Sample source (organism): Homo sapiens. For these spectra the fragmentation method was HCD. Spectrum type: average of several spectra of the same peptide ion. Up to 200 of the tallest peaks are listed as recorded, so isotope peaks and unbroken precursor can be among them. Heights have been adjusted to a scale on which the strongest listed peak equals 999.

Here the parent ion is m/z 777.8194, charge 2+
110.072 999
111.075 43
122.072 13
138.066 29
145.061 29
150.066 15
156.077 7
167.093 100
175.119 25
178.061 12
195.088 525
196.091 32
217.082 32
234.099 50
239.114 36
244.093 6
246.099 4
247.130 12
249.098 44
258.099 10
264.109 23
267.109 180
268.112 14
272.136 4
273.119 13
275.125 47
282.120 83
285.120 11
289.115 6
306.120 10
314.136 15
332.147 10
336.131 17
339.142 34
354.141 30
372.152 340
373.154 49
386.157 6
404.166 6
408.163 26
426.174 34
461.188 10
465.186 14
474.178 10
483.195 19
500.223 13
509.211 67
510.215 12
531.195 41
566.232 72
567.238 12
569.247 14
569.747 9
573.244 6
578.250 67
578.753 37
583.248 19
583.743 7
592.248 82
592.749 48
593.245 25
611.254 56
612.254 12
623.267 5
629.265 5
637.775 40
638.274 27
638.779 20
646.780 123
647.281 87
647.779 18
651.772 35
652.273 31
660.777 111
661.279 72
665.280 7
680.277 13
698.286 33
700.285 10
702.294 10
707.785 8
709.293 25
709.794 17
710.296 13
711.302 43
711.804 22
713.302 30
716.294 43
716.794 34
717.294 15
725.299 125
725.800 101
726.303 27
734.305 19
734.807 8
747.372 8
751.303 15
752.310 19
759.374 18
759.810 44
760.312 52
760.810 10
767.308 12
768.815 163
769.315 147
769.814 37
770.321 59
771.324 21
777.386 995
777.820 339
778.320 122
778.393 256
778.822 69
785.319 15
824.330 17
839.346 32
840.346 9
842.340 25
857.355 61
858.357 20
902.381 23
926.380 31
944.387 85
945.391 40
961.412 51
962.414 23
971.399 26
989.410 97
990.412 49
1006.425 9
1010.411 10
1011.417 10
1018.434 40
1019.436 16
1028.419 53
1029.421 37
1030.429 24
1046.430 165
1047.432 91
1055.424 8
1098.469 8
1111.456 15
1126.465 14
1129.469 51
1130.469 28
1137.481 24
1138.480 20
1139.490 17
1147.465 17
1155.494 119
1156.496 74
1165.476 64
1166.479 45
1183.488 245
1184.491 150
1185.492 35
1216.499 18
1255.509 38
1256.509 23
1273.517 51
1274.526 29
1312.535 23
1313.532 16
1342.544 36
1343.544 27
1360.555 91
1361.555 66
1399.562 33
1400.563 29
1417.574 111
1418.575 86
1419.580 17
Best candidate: HGSGSGQSSGFGHHES
Reliability: 99%
PTMs: none | Theoretical neutral mass: 1553.6243 Da | Cleavages seen: 15 of 15 | Organism: Homo sapiens
Fragment assignments:
H immonium	110.07
b2+	195.09
y3+	372.15
precursor++	777.82
b13+	1183.49
internal HE	267.11
b12+	1046.43
precursor-H2O++	768.82
b13+ M+1	1184.49
precursor-H2O++ M+1	769.32
b15++	725.30
precursor++ M+1	778.32
a13+	1155.49
b14++	660.78
y15+	1417.57
b15++ M+1	725.80
a2+	167.09
b11+	989.41
b12+ M+1	1047.43
y14+	1360.56
y15+ M+1	1418.58
y9+	944.39
b3+	282.12
b13++	592.25
a13+ M+1	1156.50
y5+	566.23
b14++ M+1	661.28
precursor++ M+2	778.82
y4+	509.21
y14+ M+1	1361.56
b13-H2O+	1165.48
y8+	857.36
precursor-H2O++ M+3	770.32
b7+	611.25
b12-H2O+	1028.42
y11+	1129.47
a11+	961.41
y13+	1273.52
y3+ M+1	373.15
b11+ M+1	990.41
b13++ M+1	592.75
internal HH	275.13
b13-H2O+ M+1	1166.48
internal HE-H2O	249.10
H immonium M+1	111.08
b15-H2O++	716.29
y9+ M+1	945.39
a12+	1018.43
y13-H2O+	1255.51
precursor-H2O++ M+2	769.81
b12-H2O+ M+1	1029.42
internal HE-CO	239.11
y14-H2O+	1342.54
b13+ M+2	1185.49
b14-H2O++	651.77
b4+	339.14
b5+	426.17
b15-H2O++ M+1	716.79
y15-H2O+	1399.56
b8+	698.29
b2+ M+1	196.09
y8-H2O+	839.35
y2-H2O+	217.08
b14-H2O++ M+1	652.27
y9-H2O+	926.38
y3-H2O+	354.14
y6+	713.30
y15-H2O+ M+1	1400.56
internal GS	145.06
y13+ M+1	1274.53
y11+ M+1	1130.47
b15++ M+2	726.30
y14-H2O+ M+1	1343.54
b11-H2O+	971.40
b5-H2O+	408.16
b10+	842.34
y15++	709.29
b13++ M+2	593.25
b12-H2O+ M+2	1030.43
y13-H2O+ M+1	1256.51
b3-H2O+	264.11
a11+ M+1	962.41
y8+ M+1	858.36
b13-H2O++	583.25
b6+	483.20
y7-H2O+	752.31
y12+	1216.50
y15++ M+1	709.79
y15+ M+2	1419.58
b10-H2O+	824.33
a12+ M+1	1019.44
y11-H2O+	1111.46
b15-H2O++ M+2	717.29
b9+	785.32
b6-H2O+	465.19
internal HE M+1	268.11
y15++ M+2	710.30
b8-H2O+	680.28
internal SGQ	273.12
y5+ M+1	567.24
internal HH-CO	247.13
b7+ M+1	612.25
y4+ M+1	510.22
b9-H2O+	767.31
internal GHH	332.15
internal GHHE	461.19
y15-H2O++	700.29
y8-H2O+ M+1	840.35
y10-NH3+	1055.42
b13-H2O++ M+1	583.74
internal GSGS	289.12
internal HHE-H2O	386.16
internal HHE	404.17